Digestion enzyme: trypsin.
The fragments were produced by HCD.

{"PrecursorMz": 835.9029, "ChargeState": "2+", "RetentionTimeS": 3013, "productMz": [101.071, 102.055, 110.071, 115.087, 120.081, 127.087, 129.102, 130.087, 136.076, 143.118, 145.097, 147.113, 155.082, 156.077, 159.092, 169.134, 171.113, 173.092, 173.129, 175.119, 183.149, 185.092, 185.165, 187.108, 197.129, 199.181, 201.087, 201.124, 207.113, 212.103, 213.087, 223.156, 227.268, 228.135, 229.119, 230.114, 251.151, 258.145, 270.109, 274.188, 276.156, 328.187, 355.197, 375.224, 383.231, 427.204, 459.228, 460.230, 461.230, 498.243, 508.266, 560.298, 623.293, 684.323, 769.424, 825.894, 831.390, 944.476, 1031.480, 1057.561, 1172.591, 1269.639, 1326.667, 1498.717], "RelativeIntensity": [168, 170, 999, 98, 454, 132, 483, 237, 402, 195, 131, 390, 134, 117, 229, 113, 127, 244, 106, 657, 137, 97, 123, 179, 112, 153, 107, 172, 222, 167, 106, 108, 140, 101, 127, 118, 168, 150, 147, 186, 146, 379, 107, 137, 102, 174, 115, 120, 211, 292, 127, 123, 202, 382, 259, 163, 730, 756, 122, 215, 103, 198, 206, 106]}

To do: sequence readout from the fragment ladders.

With m/z 835.9029 and charge 2+, the precursor has a neutral mass of 1669.791 Da.

y-ion series, C-terminus onward, starting at 19.018 (water plus a proton):
y1 175.119: +156.101 = R
y3 427.204: +252.085 = a gap that fits D + H (order open)
y4 498.243: +71.039 = A
y5 684.323: +186.080 = W
y6 831.390: +147.067 = F
y7 944.476: +113.086 = L/I
y8 1057.561: +113.085 = L/I
y9 1172.591: +115.030 = D
y10 1269.639: +97.048 = P
y11 1326.667: +57.028 = G
y13 1498.717: +172.050 = a gap that fits D + G (order open)
Taking the last y ion from MH+ leaves 172.08 = a gap that fits A + T (order open)

b ions in order from the N-terminus, measured from a proton (1.007):
b2 173.092: +172.085 = a gap that fits A + T (order open)
b3 230.114: +57.022 = G

Joining the ladders at b 230.114 and y 1326.667: 115.02 = D

That gives (172.085 Da)GDGPDLLFWA(252.085 Da)R; these steps do not settle the rest. Mass does not tell L from I, so L stands for either.

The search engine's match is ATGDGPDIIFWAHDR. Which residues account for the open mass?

AT accounts for the 172.085 gap (calc. 172.085).
HD accounts for the 252.085 gap (calc. 252.086).
Whole peptide: calculated 1669.785 Da, measured 1669.791.

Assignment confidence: almost certain
Fragment ions: {"110.07": "Imm-H", "944.48": "y7", "831.39": "y6", "175.12": "y1", "120.08": "Imm-F", "684.32": "y5", "498.24": "y4", "173.09": "b2", "159.09": "Imm-W", "1057.56": "y8", "1326.67": "y11", "1269.64": "y10", "427.20": "y3", "201.12": "internal DI-CO", "212.10": "b3-H2O", "270.11": "internal DGP", "155.08": "b2-H2O", "145.10": "a2", "229.12": "internal DI", "230.11": "b3", "213.09": "internal PD", "1498.72": "y13", "1172.59": "y9", "185.09": "internal PD-CO"}